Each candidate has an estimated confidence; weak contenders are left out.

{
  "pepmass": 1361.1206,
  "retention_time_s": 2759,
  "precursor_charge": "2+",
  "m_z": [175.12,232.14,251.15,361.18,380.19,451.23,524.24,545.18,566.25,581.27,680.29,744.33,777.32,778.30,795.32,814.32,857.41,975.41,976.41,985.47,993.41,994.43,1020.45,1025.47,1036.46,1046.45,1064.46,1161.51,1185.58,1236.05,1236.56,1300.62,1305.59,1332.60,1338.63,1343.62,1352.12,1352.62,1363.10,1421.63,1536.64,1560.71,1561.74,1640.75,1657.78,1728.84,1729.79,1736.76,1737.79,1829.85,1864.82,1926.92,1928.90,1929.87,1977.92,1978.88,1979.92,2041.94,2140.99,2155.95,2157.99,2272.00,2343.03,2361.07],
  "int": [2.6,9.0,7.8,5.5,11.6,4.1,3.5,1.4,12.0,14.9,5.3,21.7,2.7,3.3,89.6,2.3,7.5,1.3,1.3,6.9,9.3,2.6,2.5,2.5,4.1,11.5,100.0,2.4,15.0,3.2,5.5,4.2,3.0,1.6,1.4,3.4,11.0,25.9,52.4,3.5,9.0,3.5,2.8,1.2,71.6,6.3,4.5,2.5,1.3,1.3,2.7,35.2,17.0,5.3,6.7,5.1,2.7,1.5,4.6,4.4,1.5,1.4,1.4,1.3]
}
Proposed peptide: LHEADNDPTAPPYDSIQIYGYEGR
Match confidence: 99%
Mods: none
Elemental formula: C120H173N31O42
Error: -3.2 ppm
Matched intensity: 83%
Cleavages seen: 20 of 23
Precursor neutral mass: 2720.227 Da
Order not fixed by the main ion series: L1-H2, P12-Y13, S15-I16
Assignments: 175.12 y1 | 232.14 y2 | 251.15 b2 | 361.18 y3 | 380.19 b3 | 451.23 b4 | 524.24 y4 | 566.25 b5 | 581.27 y5 | 680.29 b6 | 744.33 y6 | 777.32 b7-H2O | 778.30 b7-NH3 | 795.32 b7 | 857.41 y7 | 975.41 b9-H2O | 976.41 b9-NH3 | 985.47 y8 | 993.41 b9 | 1036.46 a10 | 1046.45 b10-H2O | 1064.46 b10 | 1161.51 b11 | 1185.58 y10 | 1236.05 y22²⁺ | 1236.56 b22-H2O²⁺ | 1300.62 y11 | 1352.12 precursor-H2O²⁺ | 1352.62 precursor-NH3²⁺ | 1421.63 b13 | 1536.64 b14 | 1560.71 y13 | 1640.75 y14-NH3 | 1657.78 y14 | 1728.84 y15 | 1736.76 b16 | 1829.85 y16 | 1864.82 b17 | 1926.92 y17 | 1977.92 b18 | 2041.94 y18 | 2140.99 b19 | 2155.95 y19 | 2343.03 b21-H2O | 2361.07 b21

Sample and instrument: The sample material stems from Homo sapiens. Proteolytic enzyme: trypsin. The method of fragmentation was HCD.